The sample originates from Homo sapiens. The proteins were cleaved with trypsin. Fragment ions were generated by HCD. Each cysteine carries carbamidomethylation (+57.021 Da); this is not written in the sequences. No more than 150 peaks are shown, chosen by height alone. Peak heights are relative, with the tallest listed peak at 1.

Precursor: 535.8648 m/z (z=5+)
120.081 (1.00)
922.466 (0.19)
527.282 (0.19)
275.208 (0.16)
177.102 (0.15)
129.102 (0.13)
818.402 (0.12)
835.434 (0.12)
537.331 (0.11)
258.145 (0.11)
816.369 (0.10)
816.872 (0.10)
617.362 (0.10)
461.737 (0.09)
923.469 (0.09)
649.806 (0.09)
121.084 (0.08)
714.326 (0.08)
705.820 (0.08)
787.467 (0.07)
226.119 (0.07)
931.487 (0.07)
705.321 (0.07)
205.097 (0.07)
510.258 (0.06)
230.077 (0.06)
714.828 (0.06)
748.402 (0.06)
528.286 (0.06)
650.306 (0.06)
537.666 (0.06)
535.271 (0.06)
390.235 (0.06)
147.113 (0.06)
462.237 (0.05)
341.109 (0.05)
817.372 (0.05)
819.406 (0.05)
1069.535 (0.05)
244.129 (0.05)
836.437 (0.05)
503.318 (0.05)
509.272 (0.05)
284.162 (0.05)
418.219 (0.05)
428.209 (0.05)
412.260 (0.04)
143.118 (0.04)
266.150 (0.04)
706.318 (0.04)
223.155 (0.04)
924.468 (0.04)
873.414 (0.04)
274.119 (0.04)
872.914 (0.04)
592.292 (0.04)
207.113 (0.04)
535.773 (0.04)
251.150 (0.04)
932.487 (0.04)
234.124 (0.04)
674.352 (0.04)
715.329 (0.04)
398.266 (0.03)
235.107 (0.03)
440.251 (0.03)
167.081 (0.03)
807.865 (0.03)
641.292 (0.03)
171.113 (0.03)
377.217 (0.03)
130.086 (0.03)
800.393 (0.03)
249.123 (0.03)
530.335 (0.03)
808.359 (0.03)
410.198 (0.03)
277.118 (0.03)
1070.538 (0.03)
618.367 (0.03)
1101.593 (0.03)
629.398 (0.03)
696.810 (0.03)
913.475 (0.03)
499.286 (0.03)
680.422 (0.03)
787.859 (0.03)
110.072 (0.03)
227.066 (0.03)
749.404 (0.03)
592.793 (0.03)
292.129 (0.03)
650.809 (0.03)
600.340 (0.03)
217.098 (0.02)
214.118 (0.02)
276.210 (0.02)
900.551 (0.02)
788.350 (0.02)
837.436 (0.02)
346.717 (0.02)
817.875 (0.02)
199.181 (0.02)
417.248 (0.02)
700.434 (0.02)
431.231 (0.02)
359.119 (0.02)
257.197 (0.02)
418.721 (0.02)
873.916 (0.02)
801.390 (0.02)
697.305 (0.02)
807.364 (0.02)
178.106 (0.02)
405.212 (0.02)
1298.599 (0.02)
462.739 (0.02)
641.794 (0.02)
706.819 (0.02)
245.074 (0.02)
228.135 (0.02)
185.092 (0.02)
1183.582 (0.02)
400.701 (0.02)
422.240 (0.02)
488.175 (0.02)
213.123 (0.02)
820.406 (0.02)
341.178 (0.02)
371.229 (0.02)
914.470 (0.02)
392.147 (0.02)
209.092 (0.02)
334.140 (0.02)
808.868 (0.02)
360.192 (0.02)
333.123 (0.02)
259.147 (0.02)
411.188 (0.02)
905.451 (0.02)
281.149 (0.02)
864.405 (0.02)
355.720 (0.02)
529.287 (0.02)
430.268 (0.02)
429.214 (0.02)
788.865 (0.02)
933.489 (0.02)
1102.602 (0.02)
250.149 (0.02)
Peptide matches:
#1 DKPSVFSGLLGFEDNFSSMNLDKK (99%)
Mods: none | Elemental formula: C119H183N29O39S | Calculated monoisotopic mass: 2674.2949 Da | Bonds covered: 21 of 23 | From protein: Inositol polyphosphate 5-phosphatase OCRL (OCRL, Q01968) | Protein's organism: Homo sapiens | Observed mass: 2674.288 Da | Residues whose order the peaks leave open: D1-K2, S7-G8
Peak assignments: 147.113 is y1; 275.208 is y2; 390.235 is y3; 503.318 is y4; 617.362 is y5; 748.402 is y6; 835.434 is y7; 418.219 is y7^2; 922.466 is y8; 461.737 is y8^2; 1069.535 is y9; 1183.582 is y10; 592.292 is y10^2; 1298.599 is y11; 649.806 is y11^2; 714.326 is y12^2; 787.859 is y13^2; 816.369 is y14^2; 872.914 is y15^2; 244.129 is b2; 341.178 is b3; 428.209 is b4; 527.282 is b5; 674.352 is b6; 818.402 is b8; 931.487 is b9; 1101.593 is b11; 129.102 is y1-H2O; 130.086 is y1-NH3; 257.197 is y2-H2O; 600.340 is y5-NH3; 641.292 is y11-NH3^2; 705.321 is y12-H2O^2; 705.820 is y12-NH3^2; 807.364 is y14-H2O^2; 807.865 is y14-NH3^2; 864.405 is y15-NH3^2; 226.119 is b2-H2O; 410.198 is b4-H2O; 411.188 is b4-NH3; 509.272 is b5-H2O; 510.258 is b5-NH3; 800.393 is b8-H2O; 400.701 is b8-H2O^2; 913.475 is b9-H2O; 499.286 is a5; 143.118 is GL-CO internal; 167.081 is PS-H2O internal; 171.113 is GL internal; 177.102 is GF-CO internal; 185.092 is PS internal; 205.097 is GF internal; 207.113 is FS-CO internal; 217.098 is FS-H2O internal; 228.135 is NL internal; 230.077 is DN internal; 235.107 is FS internal; 249.123 is FE-CO internal; 258.145 is SGL internal; 266.150 is PSV-H2O internal; 274.119 is FSG-H2O internal; 277.118 is FE internal; 284.162 is PSV internal; 292.129 is FSG internal; 333.123 is SMN internal; 334.140 is GFE internal; 341.109 is EDN-H2O internal; 359.119 is EDN internal; 371.229 is SGLL internal; 392.147 is FED internal; 405.212 is FSGL internal; 431.231 is PSVF internal; 120.081 is F immonium; 121.084 is F immonium 13C; 178.106 is GF-CO internal 13C; 259.147 is SGL internal 13C; 276.210 is y2 13C; 418.721 is y7^2 13C; 429.214 is b4 13C; 462.237 is y8^2 13C; 462.739 is y8^2 13C2; 528.286 is b5 13C; 529.287 is b5 13C2; 592.793 is y10^2 13C; 618.367 is y5 13C; 641.794 is y11-NH3^2 13C; 650.306 is y11^2 13C; 650.809 is y11^2 13C2; 706.318 is y12-NH3^2 13C; 706.819 is y12-NH3^2 13C2; 714.828 is y12^2 13C; 715.329 is y12^2 13C2; 749.404 is y6 13C; 801.390 is b8-H2O 13C; 816.872 is y14^2 13C; 817.372 is y14^2 13C2; 817.875 is y14^2 13C3; 819.406 is b8 13C; 820.406 is b8 13C2; 836.437 is y7 13C; 837.436 is y7 13C2; 873.414 is y15^2 13C; 873.916 is y15^2 13C2; 923.469 is y8 13C; 924.468 is y8 13C2; 932.487 is b9 13C; 933.489 is b9 13C2; 1070.538 is y9 13C; 1102.602 is b11 13C